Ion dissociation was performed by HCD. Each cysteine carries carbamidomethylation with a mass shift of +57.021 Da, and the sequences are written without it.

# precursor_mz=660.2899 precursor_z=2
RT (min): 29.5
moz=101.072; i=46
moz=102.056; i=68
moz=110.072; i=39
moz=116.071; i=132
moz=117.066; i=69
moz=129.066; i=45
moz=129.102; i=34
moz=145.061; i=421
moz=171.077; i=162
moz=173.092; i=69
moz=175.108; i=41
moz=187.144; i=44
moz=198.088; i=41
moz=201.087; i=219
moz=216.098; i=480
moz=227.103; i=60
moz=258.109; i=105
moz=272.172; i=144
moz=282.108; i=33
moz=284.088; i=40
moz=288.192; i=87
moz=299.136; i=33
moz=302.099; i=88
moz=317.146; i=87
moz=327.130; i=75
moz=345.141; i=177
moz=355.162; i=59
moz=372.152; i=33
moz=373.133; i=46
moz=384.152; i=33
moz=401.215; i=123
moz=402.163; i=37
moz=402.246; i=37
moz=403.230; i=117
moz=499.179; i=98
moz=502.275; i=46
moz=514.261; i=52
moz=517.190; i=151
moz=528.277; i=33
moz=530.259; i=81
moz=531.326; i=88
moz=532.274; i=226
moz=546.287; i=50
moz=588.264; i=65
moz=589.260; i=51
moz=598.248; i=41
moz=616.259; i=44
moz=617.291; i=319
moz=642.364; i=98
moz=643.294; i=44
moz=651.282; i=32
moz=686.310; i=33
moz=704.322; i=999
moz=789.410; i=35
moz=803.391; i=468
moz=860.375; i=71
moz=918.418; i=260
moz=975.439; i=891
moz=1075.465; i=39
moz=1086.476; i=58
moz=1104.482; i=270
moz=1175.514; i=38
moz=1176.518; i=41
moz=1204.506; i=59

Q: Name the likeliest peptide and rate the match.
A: SGAEGDVSSEREP, 99%

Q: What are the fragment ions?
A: {"internal GA-CO": 101.072, "imm(E)": 102.056, "y1": 116.071, "a2": 117.066, "internal GA": 129.066, "b2": 145.061, "internal AE-CO": 173.092, "b3-H2O": 198.088, "internal AE": 201.087, "b3": 216.098, "y2-H2O": 227.103, "internal GAE": 258.109, "internal EGD-H2O": 284.088, "internal EGD": 302.099, "a4": 317.146, "b4-H2O": 327.130, "b4": 345.141, "internal AEGD": 373.133, "b5-H2O": 384.152, "y3": 401.215, "b5": 402.163, "b6-H2O": 499.179, "b6": 517.190, "y4": 530.259, "y11^2+": 588.264, "b7-H2O": 598.248, "b7": 616.259, "y5": 617.291, "precursor-H2O^2+": 651.282, "y6-H2O": 686.310, "y6": 704.322, "y7": 803.391, "y8": 918.418, "y9": 975.439, "b11": 1075.465, "y10-H2O": 1086.476, "y10": 1104.482, "y11": 1175.514, "a12": 1176.518, "b12": 1204.506}

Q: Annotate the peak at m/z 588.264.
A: m/z 588.264: y11^2+, the last 11 residues (AEGDVSSEREP), charge 2+.

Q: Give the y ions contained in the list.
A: y1, y3, y4, y5, y6, y7, y8, y9, y10 and y11.

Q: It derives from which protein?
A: D-aminoacyl-tRNA deacylase 1 (DTD1, Q8TEA8), residues 197 to 209.

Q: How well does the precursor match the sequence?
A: The calculated m/z comes out at 660.2891, for an error of +1.2 ppm.